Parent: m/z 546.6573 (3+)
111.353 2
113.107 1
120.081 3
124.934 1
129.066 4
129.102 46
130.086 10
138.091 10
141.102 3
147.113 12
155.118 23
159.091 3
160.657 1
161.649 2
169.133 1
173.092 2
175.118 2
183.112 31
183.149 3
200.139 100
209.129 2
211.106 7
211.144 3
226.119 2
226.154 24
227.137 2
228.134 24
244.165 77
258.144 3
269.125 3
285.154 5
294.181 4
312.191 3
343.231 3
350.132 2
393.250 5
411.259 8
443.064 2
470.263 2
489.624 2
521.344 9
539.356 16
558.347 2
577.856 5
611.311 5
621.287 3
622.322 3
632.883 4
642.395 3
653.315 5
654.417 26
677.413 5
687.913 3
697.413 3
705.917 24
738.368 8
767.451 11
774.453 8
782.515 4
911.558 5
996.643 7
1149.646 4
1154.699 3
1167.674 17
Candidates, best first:
#1 NLGAQGTTLKPLTVPK: 99%
Mods: none
Intensity explained: 69%
Cleavages seen: 9 of 15
Protein match: Ras association domain-containing protein 2 (RASSF2, P50749)
Protein positions: 91-106
Protein's organism: Homo sapiens
Residues the ladder does not order: N1-L2, A4-Q5, G6-T7, T8-L9, P11-T13
What each peak is:
a2	200.139
y2	244.165
y1-H2O	129.102
y6	654.417
b2	228.134
y2-H2O	226.154
y14++	705.917
y5-H2O	539.356
y1	147.113
y1-NH3	130.086
internal PLTV	411.259
b2-NH3	211.106
y9	996.643
y11++	577.856
b3	285.154
y13++	677.413
internal GA	129.066
y12-H2O++	632.883
y7	782.515
internal PLT-H2O	294.181
y11	1154.699
internal PL	211.144
y3	343.231
y14-NH3++	697.413
internal PLT	312.191
internal PL-CO	183.149
y2-NH3	227.137

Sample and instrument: In terms of species, the sample is from Homo sapiens. Which fragmentation method? HCD.